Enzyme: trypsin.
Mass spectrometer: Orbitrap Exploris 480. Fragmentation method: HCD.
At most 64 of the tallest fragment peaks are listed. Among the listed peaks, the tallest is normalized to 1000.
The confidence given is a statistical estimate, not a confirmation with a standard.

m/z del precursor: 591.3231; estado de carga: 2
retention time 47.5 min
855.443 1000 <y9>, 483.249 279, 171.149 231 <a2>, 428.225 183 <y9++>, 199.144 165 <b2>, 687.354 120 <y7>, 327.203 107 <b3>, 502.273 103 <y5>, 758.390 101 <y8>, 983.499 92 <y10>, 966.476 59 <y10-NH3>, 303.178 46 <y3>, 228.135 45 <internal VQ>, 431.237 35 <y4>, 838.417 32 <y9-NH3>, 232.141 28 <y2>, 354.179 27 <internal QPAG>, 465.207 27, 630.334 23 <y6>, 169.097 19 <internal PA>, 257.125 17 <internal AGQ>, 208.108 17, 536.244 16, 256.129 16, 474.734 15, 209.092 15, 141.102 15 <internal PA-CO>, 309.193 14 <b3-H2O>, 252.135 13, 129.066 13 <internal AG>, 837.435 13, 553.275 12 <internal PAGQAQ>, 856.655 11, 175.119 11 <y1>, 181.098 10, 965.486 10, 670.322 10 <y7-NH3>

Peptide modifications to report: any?
Negative.

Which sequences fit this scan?
1. VVQPAGQAQAGR (near certain)